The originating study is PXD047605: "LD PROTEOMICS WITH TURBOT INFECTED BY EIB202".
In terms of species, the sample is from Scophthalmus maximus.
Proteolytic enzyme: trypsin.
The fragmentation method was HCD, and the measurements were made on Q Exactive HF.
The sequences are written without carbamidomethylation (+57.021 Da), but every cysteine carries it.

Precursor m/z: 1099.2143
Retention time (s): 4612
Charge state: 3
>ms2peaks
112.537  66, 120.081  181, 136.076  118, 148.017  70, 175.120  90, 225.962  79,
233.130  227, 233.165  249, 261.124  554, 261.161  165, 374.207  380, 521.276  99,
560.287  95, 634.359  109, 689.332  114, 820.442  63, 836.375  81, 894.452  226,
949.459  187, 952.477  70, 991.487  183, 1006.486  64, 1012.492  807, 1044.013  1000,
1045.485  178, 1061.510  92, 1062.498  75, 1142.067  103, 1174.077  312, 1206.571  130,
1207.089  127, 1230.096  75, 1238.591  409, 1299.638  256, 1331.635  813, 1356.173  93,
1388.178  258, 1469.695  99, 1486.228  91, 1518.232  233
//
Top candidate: LFPYIWEM[Oxidation]LPSDATRPLEEEEFSPQVR
ID confidence: fairly confident, 90%
Modifications: oxidation on M8
Elemental formula: C151H223N35O46S
Error: +9.2 ppm
Bond coverage: 11 of 26
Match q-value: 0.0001
Residues the ladder does not order: M8-L9, P10-D12, A13-E19, E20-V26
Peak labels: 175.120 y1, 991.487 y8, 894.452 y15++, 1044.013 y18++, 1174.077 y20++, 1238.591 y21++, 1331.635 y22++, 1388.178 y23++, 1469.695 y24++, 1518.232 y25++, 1012.492 y25+++, 1061.510 y26+++, 261.161 b2, 521.276 b4, 634.359 b5, 820.442 b6, 1142.067 y20-CH4SO++, 1299.638 y22-CH4SO++, 1356.173 y23-CH4SO++, 1486.228 y25-CH4SO++, 233.165 a2, 233.130 internal-PY-CO, 261.124 internal-PY, 374.207 internal-PYI, 560.287 internal-PYIW, 689.332 internal-PYIWE, 120.081 immonium F, 136.076 immonium Y